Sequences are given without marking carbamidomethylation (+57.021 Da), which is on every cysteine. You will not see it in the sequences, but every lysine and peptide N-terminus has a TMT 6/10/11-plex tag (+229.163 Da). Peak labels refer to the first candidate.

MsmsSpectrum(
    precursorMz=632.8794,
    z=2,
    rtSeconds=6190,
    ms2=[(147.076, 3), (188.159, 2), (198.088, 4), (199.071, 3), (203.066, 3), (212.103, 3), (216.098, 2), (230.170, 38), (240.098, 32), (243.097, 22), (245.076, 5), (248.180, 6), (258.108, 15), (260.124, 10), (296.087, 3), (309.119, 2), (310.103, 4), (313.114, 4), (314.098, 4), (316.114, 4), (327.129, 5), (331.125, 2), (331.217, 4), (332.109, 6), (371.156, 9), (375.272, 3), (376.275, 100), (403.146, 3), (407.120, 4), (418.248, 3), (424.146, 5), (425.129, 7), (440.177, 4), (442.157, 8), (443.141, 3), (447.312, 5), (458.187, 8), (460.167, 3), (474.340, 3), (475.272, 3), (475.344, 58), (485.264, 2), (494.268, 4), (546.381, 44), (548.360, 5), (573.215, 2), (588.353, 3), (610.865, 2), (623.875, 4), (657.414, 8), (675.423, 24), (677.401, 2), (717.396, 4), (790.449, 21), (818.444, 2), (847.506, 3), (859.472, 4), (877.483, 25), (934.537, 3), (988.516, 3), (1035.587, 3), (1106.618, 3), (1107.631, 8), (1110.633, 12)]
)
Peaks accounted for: 376.275: y1, 447.312: y2, 548.360: y3, 677.401: y4, 847.506: y6, 934.537: y7, 331.217: b1, 418.248: b2, 475.272: b3, 588.353: b4, 717.396: b5, 818.444: b6, 790.449: a6, 623.875: p-H2O++, 230.170: tag ion
Interpretation: TSGLETAK (firm)
Modified residues: only the fixed ones; Calculated monoisotopic mass: 1263.7440 Da; Precursor mass error: +0.2 ppm; Matched intensity: 33%; Bond coverage: 7 of 7; Protein: Nucleolar protein 8 (NOL8, Q76FK4); Measured neutral mass: 1263.744 Da

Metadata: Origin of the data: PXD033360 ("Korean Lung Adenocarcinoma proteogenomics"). The specimen is from Homo sapiens. Experimental condition: material: lung tissue; clinical group: never-smoker lung adenocarcinoma without EGFR or ALK alteration; extract: tryptic peptides, high-pH reversed-phase fraction, global proteome; fraction: 17. The protein sample was treated with trypsin for digestion. Spectra were acquired by HCD fragmentation; the instrument was Q Exactive.